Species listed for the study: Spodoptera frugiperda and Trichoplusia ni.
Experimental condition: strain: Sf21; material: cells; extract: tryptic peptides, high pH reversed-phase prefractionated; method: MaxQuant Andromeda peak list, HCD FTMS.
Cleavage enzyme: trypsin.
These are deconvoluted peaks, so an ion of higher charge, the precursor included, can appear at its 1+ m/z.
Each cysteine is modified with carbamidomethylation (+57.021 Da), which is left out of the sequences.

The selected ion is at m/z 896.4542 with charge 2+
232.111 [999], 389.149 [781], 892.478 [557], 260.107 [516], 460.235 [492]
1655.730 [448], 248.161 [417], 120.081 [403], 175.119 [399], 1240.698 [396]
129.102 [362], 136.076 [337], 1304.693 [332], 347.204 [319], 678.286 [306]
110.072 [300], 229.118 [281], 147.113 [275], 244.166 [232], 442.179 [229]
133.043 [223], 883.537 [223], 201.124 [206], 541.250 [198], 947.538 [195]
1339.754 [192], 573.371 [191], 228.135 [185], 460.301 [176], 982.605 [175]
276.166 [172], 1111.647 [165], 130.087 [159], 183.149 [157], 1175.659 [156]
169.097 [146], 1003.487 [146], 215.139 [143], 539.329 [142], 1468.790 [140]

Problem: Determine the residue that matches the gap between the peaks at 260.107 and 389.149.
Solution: Peak-to-peak difference 129.042; matches glutamate (E), residue mass 129.043.

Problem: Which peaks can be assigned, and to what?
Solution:
m/z 232.11: a2
m/z 389.15: b3
m/z 260.11: b2
m/z 175.12: y1
m/z 1240.70: y11-CH4SO
m/z 1304.69: y11
m/z 347.20: y3
m/z 133.04: a1
m/z 883.54: y8-CH4SO
m/z 947.54: y8
m/z 1339.75: y12-CH4SO
m/z 573.37: y5
m/z 982.61: y9-CH4SO
m/z 276.17: y2
m/z 1111.65: y10-CH4SO

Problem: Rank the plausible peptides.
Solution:
* CVEVEEVM[Oxidation]NLLLATR, probability 99%

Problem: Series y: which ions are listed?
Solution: y1, y2, y3, y5, y8 and y11.